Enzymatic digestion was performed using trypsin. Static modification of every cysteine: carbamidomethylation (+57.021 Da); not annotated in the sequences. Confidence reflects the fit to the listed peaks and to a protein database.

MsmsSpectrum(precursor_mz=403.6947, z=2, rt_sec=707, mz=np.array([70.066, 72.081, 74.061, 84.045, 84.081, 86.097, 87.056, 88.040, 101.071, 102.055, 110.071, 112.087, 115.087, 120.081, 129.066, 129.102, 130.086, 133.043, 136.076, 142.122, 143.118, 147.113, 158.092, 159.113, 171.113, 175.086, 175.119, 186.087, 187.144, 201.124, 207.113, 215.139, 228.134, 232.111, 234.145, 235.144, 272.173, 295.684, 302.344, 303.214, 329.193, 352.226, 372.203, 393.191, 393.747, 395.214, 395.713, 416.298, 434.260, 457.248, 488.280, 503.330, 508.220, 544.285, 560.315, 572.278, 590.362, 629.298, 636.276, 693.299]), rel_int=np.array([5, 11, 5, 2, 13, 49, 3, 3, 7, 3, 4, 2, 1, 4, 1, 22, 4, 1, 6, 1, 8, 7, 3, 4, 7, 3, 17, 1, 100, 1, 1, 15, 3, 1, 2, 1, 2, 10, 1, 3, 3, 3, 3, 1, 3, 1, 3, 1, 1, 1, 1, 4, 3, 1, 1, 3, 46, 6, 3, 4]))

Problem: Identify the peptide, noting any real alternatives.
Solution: LGGADM(ox)AR, firm

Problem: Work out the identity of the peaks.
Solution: 86.097 -> immonium L/I, 175.119 -> y1+, 143.118 -> a2+, 171.113 -> b2+, 629.298 -> y7-CH4SO+, 693.299 -> y7+, 572.278 -> y6-CH4SO+, 636.276 -> y6+, 88.040 -> immonium D, 508.220 -> y4+, 158.092 -> y1-NH3+, 329.193 -> y3-CH4SO+, 228.134 -> b3+, 112.087 -> immonium R-NH3, 186.087 -> internal GGA, 393.191 -> y3+